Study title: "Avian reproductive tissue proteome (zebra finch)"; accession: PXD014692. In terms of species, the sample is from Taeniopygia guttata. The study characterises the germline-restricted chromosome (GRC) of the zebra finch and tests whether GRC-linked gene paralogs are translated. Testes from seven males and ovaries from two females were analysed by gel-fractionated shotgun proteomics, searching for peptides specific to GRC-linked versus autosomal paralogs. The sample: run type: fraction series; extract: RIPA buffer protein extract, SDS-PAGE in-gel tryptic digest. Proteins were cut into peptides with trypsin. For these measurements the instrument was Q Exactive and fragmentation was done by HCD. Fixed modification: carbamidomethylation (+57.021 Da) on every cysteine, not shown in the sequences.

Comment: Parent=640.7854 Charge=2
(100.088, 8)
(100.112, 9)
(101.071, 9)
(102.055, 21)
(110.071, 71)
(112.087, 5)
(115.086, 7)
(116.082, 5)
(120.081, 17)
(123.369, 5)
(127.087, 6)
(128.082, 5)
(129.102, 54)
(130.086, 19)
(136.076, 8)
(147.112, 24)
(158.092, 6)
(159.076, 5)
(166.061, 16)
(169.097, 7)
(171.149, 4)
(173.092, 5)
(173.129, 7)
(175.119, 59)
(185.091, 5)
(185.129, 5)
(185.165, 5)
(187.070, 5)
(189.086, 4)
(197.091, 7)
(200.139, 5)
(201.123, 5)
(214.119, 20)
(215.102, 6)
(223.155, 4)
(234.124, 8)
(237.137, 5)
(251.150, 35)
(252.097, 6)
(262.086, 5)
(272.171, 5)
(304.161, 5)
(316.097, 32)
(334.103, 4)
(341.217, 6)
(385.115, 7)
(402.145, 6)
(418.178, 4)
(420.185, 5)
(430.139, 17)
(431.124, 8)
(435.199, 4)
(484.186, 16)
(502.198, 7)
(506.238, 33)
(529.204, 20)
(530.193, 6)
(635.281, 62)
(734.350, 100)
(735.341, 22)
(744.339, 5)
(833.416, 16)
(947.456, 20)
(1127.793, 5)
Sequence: EGM(ox)NVVEAMER (almost certain)
Mods: oxidation on M3
Molecular formula: C50H85N15O20S2
Theoretical neutral mass: 1279.5537 Da
Precursor mass error: +2.0 ppm
Bond coverage: 9 of 10
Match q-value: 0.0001
Matched peaks:
(100.088, 8) (none)
(100.112, 9) (none)
(101.071, 9) (none)
(102.055, 21) (a1)
(110.071, 71) (none)
(112.087, 5) (imm. R-NH3)
(115.086, 7) (none)
(116.082, 5) (none)
(120.081, 17) (none)
(123.369, 5) (none)
(127.087, 6) (none)
(128.082, 5) (none)
(129.102, 54) (none)
(130.086, 19) (none)
(136.076, 8) (none)
(147.112, 24) (none)
(158.092, 6) (y1-NH3)
(159.076, 5) (a2)
(166.061, 16) (none)
(169.097, 7) (none)
(171.149, 4) (none)
(173.092, 5) (none)
(173.129, 7) (none)
(175.119, 59) (y1)
(185.091, 5) (none)
(185.129, 5) (none)
(185.165, 5) (none)
(187.070, 5) (b2)
(189.086, 4) (none)
(197.091, 7) (none)
(200.139, 5) (none)
(201.123, 5) (none)
(214.119, 20) (int. NV)
(215.102, 6) (none)
(223.155, 4) (none)
(234.124, 8) (none)
(237.137, 5) (none)
(251.150, 35) (none)
(252.097, 6) (none)
(262.086, 5) (int. M(ox)N)
(272.171, 5) (none)
(304.161, 5) (y2)
(316.097, 32) (b3-H2O)
(334.103, 4) (b3)
(341.217, 6) (none)
(385.115, 7) (none)
(402.145, 6) (none)
(418.178, 4) (y3-NH3)
(420.185, 5) (none)
(430.139, 17) (b4-H2O)
(431.124, 8) (b4-NH3)
(435.199, 4) (y3)
(484.186, 16) (none)
(502.198, 7) (none)
(506.238, 33) (y4)
(529.204, 20) (b5-H2O)
(530.193, 6) (b5-NH3)
(635.281, 62) (y5)
(734.350, 100) (y6)
(735.341, 22) (none)
(744.339, 5) (none)
(833.416, 16) (y7)
(947.456, 20) (y8)
(1127.793, 5) (none)